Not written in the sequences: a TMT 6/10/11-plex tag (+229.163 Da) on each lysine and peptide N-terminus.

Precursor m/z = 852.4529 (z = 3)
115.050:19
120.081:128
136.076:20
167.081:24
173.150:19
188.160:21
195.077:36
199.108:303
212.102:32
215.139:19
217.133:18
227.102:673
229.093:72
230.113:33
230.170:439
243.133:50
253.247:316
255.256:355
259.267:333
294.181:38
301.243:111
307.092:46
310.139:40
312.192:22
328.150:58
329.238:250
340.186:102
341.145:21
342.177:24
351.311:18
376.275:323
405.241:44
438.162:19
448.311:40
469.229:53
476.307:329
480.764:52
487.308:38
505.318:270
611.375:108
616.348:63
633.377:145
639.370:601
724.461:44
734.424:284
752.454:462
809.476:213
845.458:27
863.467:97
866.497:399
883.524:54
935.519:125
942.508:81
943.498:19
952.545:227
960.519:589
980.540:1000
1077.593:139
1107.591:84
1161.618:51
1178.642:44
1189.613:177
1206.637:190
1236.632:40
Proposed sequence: VFYLGGNPEIEFPETQEK
Reliability: 0.99
Modifications: only the fixed ones | Chemical formula: C113[13C]8H181N23[15N]2O35 | Precursor error: +0.3 ppm | Cleavages seen: 17 of 17 | Protein match: Cupin type-1 domain-containing protein (KIW84_061704, A0A9D4W4Y0) | Precursor neutral mass: 2554.337 Da | Stretches of unproven order: none
Peaks accounted for:
115.050:19 int GG
120.081:128 immonium F
136.076:20 immonium Y
167.081:24 ?
173.150:19 ?
188.160:21 ?
195.077:36 ?
199.108:303 int PE-CO
212.102:32 int NP
215.139:19 int EI-CO
217.133:18 ?
227.102:673 int PE
229.093:72 int GGN
230.113:33 int TQ
230.170:439 cleaved tag
243.133:50 int EI
253.247:316 ?
255.256:355 ?
259.267:333 ?
294.181:38 ?
301.243:111 a1
307.092:46 ?
310.139:40 int PET-H2O
312.192:22 ?
328.150:58 int PET
329.238:250 b1
340.186:102 int PEI
341.145:21 int NPE
342.177:24 int LGGN
351.311:18 ?
376.275:323 y1
405.241:44 ?
438.162:19 ?
448.311:40 a2
469.229:53 int PEIE
476.307:329 b2
480.764:52 y6^2
487.308:38 y2-H2O
505.318:270 y2
611.375:108 a3
616.348:63 y3-NH3
633.377:145 y3
639.370:601 b3
724.461:44 a4
734.424:284 y4
752.454:462 b4
809.476:213 b5
845.458:27 y5-H2O
863.467:97 y5
866.497:399 b6
883.524:54 ?
935.519:125 ?
942.508:81 y6-H2O
943.498:19 y6-NH3
952.545:227 a7
960.519:589 y6
980.540:1000 b7
1077.593:139 b8
1107.591:84 y7
1161.618:51 ?
1178.642:44 a9
1189.613:177 b9-NH3
1206.637:190 b9
1236.632:40 y8

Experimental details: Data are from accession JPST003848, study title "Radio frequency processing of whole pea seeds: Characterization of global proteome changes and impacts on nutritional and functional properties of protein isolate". The sample was obtained from Lathyrus oleraceus subsp. oleraceus. Sample details: material: seed protein isolate. Enzyme: trypsin. These spectra were measured on Q Exactive.